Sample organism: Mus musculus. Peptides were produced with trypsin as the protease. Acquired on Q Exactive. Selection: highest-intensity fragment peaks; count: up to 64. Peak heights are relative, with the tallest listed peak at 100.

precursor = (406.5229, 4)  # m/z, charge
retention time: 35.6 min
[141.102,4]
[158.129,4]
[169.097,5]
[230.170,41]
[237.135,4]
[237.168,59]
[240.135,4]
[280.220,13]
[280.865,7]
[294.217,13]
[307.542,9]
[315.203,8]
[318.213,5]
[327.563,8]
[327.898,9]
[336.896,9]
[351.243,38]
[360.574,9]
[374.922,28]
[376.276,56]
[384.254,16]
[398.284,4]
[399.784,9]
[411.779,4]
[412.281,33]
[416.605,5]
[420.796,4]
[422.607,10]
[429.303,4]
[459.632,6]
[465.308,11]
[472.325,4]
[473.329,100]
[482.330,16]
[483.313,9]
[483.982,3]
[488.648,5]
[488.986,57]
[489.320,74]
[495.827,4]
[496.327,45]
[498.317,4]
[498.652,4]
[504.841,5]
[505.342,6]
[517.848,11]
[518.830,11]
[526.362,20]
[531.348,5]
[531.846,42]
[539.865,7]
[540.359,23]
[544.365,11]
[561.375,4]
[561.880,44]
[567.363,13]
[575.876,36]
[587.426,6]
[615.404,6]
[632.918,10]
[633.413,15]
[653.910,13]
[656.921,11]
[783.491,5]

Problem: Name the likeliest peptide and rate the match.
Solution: [TMT6plex]-K[TMT6plex]PRPAAAPK[TMT6plex]
Confidence in the match: 99%
Lower-ranked matches: none found

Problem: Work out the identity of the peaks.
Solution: 141.102 internal PA-CO, 169.097 internal PA, 230.170 intact tag, 237.168 y2^2, 240.135 internal PAA, 280.865 b3^3, 294.217 b1^2, 336.896 b5^3, 360.574 b6^3, 376.276 y1, 384.254 b7^3, 412.281 b3-NH3^2, 416.605 b8^3, 420.796 b3^2, 473.329 y2, 496.327 b5-NH3^2, 504.841 b5^2, 505.342 b5^2 13C, 518.830 y8^2, 531.348 b6-H2O^2, 531.846 b6-NH3^2, 540.359 b6^2, 544.365 y3, 567.363 b7-NH3^2, 575.876 b7^2, 587.426 b1, 615.404 y4, 783.491 y6

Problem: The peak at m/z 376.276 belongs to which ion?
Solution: The ion y1 gives the peak at m/z 376.276; it corresponds to the last residue (K), charge 1+.

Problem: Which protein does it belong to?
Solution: Protein SET (Set, Q9EQU5), residues 15 to 23 (not unique: other genes encoding it, 1).

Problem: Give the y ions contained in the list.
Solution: y1, y2, y3, y4, y6 and y8.